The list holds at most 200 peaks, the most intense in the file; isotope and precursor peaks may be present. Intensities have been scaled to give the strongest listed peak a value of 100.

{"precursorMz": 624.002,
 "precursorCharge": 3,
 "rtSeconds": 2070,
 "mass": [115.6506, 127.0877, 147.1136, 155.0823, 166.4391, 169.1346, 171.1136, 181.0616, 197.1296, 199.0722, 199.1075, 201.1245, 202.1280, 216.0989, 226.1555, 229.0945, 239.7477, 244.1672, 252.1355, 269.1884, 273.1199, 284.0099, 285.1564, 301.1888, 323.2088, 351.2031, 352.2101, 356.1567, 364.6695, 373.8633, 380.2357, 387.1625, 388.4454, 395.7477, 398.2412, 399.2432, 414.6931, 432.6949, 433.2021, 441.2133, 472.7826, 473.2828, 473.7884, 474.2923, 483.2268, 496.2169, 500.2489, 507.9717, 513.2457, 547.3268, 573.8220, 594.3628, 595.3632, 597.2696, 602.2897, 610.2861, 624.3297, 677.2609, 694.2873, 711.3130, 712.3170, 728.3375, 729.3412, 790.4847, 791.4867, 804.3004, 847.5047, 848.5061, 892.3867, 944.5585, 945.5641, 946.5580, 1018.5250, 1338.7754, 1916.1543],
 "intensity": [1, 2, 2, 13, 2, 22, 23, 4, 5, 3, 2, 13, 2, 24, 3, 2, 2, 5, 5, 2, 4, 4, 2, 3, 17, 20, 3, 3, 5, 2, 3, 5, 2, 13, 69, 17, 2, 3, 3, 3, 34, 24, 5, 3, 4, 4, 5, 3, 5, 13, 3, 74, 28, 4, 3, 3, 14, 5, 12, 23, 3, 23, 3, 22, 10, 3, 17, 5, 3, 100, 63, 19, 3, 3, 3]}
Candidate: SQGNINNPTPGPVPVPGPK - almost certain, 99%
Modifications: none | Formula: C82H132N24O26 | Bond coverage: 13 of 18 | From protein: Ecto-ADP-ribosyltransferase 3 (ART3, Q13508) | Location: 338-356 | Taxon: Homo sapiens | Neutral mass: 1868.984 Da | Order not shown by the fragments: S1-Q2, P8-T9, P12-V13, P14-V15
Matched peaks: {"147.1136": "y1", "244.1672": "y2", "301.1888": "y3", "398.2412": "y4", "594.3628": "y6", "790.4847": "y8", "395.7477": "y8²⁺", "847.5047": "y9", "944.5585": "y10", "472.7826": "y10²⁺", "216.0989": "b2", "273.1199": "b3", "387.1625": "b4", "500.2489": "b5", "728.3375": "b7", "226.1555": "y2-H2O", "199.0722": "b2-NH3", "483.2268": "b5-NH3", "597.2696": "b6-NH3", "711.3130": "b7-NH3", "127.0877": "PG-CO internal", "155.0823": "PG internal", "169.1346": "PV-CO internal", "171.1136": "PT-CO internal", "197.1296": "PV internal", "199.1075": "PT internal", "229.0945": "NN internal", "252.1355": "PGP internal", "285.1564": "GNI internal", "351.2031": "PGPV internal", "547.3268": "PGPVPV internal", "352.2101": "PGPV internal M+1", "399.2432": "y4 M+1", "473.2828": "y10²⁺ M+1", "473.7884": "y10²⁺ M+2", "474.2923": "y10²⁺ M+3", "595.3632": "y6 M+1", "712.3170": "b7-NH3 M+1", "729.3412": "b7 M+1", "791.4867": "y8 M+1", "848.5061": "y9 M+1", "945.5641": "y10 M+1"}

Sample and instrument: organism=Homo sapiens. The enzyme used for digestion was trypsin. The spectra were recorded with HCD fragmentation.